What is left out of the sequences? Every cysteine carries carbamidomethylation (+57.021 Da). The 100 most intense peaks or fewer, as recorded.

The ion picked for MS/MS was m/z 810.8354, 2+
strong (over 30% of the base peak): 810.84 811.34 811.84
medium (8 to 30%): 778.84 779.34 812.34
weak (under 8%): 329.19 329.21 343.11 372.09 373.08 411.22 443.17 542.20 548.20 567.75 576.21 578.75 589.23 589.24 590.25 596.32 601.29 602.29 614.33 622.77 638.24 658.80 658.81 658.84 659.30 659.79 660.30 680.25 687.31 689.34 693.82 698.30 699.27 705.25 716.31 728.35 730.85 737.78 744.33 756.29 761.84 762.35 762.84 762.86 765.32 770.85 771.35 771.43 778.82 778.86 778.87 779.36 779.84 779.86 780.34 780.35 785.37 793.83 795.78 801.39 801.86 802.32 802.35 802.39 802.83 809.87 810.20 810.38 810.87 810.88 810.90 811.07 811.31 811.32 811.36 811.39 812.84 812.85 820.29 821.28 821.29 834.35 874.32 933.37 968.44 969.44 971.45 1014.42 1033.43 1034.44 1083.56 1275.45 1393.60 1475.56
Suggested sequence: [Acetyl]-M[Oxidation]DDREDLVY[Phospho]QAK
Confidence: very strong
Modified residues: acetylation on the N-terminus, oxidation on M1 and phosphorylation on Y9 | Chemical formula: C64H102N17O28PS | Theoretical neutral mass: 1619.6539 Da | Precursor mass error: +1.5 ppm | Intensity explained: 40% | Cleavages seen: 10 of 11 | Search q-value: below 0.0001 | Observed mass: 1619.656 Da | Order not shown by the fragments: Q10-A11
Fragment ions:
329.19 → y3-NH3
576.21 → b4
589.23 → y4
601.29 → y9++
638.24 → b9++
658.80 → y10++
705.25 → b5
716.31 → y11++
737.78 → b11++
761.84 → precursor-H3PO4++
778.84 → precursor-CH4SO++
779.34 → precursor-CH4SO++ M+1
779.84 → precursor-CH4SO++ M+2
780.34 → precursor-CH4SO++ M+3
801.39 → y6
802.32 → precursor-NH3++
802.83 → precursor-NH3++ M+1
810.84 → precursor++
820.29 → b6
821.29 → b6 M+1
933.37 → b7
1014.42 → b8-H2O
1275.45 → b9

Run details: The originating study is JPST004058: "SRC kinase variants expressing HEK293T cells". Sample species: Homo sapiens. The sample was digested using trypsin.